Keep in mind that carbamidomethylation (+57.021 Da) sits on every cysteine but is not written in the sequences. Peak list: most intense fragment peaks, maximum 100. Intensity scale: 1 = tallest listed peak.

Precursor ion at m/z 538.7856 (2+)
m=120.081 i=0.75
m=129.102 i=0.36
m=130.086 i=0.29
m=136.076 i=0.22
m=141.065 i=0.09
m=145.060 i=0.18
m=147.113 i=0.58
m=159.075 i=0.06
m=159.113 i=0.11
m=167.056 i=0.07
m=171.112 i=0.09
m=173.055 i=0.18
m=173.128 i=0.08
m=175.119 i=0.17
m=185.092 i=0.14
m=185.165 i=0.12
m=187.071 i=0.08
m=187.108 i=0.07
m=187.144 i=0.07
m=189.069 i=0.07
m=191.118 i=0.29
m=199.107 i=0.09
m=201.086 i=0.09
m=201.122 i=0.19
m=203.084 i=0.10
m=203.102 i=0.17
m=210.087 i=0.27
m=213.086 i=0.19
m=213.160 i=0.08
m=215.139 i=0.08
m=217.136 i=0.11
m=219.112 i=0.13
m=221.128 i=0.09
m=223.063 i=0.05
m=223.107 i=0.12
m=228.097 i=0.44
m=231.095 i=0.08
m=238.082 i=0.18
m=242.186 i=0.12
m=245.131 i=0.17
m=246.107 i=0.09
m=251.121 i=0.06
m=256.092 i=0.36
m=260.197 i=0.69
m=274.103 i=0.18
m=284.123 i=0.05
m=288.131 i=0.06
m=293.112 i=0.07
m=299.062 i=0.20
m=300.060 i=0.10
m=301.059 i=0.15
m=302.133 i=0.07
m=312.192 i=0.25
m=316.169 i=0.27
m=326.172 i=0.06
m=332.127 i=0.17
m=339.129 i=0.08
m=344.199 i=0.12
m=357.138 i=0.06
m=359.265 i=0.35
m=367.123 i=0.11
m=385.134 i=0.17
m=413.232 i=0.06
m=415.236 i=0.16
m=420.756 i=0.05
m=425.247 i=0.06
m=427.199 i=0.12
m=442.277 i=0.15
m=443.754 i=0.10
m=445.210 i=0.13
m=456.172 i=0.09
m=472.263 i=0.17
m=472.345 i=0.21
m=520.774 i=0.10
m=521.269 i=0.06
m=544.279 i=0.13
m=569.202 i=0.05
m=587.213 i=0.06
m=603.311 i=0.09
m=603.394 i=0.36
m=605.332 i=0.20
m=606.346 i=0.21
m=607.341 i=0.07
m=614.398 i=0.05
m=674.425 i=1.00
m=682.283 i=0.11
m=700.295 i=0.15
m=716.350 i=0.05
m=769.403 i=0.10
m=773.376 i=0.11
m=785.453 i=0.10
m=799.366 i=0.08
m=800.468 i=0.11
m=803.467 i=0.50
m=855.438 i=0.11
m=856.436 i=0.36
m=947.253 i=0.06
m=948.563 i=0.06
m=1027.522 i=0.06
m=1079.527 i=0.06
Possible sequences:
- DGTEAMLVLK, 99%
Modifications: none | Elemental formula: C46H81N11O16S | Monoisotopic mass: 1075.5583 Da | Mass error: -1.6 ppm | Matched intensity: 45% | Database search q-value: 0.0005 | Protein match: GPI-anchor transamidase component PIGU (PIGU, Q9H490) | Protein positions: 426-435 | Order not shown by the fragments: D1-G2
Fragment ions: y1-H2O+ 129.10 | y1-NH3+ 130.09 | a2+ 145.06 | y1+ 147.11 | b2+ 173.06 | y2-H2O+ 242.19 | a3+ 246.11 | b3-H2O+ 256.09 | y2+ 260.20 | b3+ 274.10 | internal-TEA-H2O 284.12 | internal-TEA 302.13 | internal-AML 316.17 | internal-EAM 332.13 | internal-MLV 344.20 | y3+ 359.27 | b4-H2O+ 385.13 | internal-AMLV 415.24 | y8-H2O++ 443.75 | internal-EAML 445.21 | b5-H2O+ 456.17 | y9-H2O++ 472.26 | y4+ 472.35 | b6-H2O+ 587.21 | y5+ 603.39 | y6+ 674.43 | b7-H2O+ 700.30 | y7-H2O+ 785.45 | b8-H2O+ 799.37 | y7+ 803.47

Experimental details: Sample: Homo sapiens. Experimental condition: strain: HEK 293 Jump In T-REx; material: cells; genotype: overexpression of strep-HA-tagged SLC15A3; treatment: doxycycline induction; dose: 1 µg/mL doxycycline; time: 24 h induction; medium: high-glucose DMEM with 10% FBS; extract: StrepTactin affinity purification. Proteolytic enzyme: trypsin. Fragmentation by HCD; spectra measured on Q Exactive.